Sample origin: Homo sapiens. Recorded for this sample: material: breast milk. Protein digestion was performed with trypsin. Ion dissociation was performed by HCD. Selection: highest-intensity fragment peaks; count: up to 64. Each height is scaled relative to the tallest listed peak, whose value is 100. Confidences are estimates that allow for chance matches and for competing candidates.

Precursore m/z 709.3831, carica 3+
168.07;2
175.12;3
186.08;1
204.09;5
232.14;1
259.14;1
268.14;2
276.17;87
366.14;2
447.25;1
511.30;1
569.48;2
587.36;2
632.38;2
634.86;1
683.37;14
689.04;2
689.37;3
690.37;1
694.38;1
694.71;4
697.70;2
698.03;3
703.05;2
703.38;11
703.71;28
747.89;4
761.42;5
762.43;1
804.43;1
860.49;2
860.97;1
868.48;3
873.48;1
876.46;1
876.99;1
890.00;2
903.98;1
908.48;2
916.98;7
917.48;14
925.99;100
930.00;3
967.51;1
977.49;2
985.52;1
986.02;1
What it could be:
  [Gln->pyro-Glu]-QRNILREKQTDEIKDTR [99%]
Calculated mass: 2125.1240 Da
Mass error: +1.6 ppm
Species: Homo sapiens
Order not shown by the fragments: Q1-R2, N3-E7, T10-D11
Assigned peaks:
y1: 175.12
y2-NH3: 259.14
b2: 268.14
y2: 276.17
b7^2+: 447.25
b8^2+: 511.30
y5: 632.38
b11^2+: 683.37
prec-H2O^3+: 703.38
prec-NH3^3+: 703.71
b12^2+: 747.89
y6: 761.42
b13^2+: 804.43
b14^2+: 868.48
b15-H2O^2+: 916.98
b15-NH3^2+: 917.48
b15^2+: 925.99
y15^2+: 930.00
b16-H2O^2+: 967.51
y8: 977.49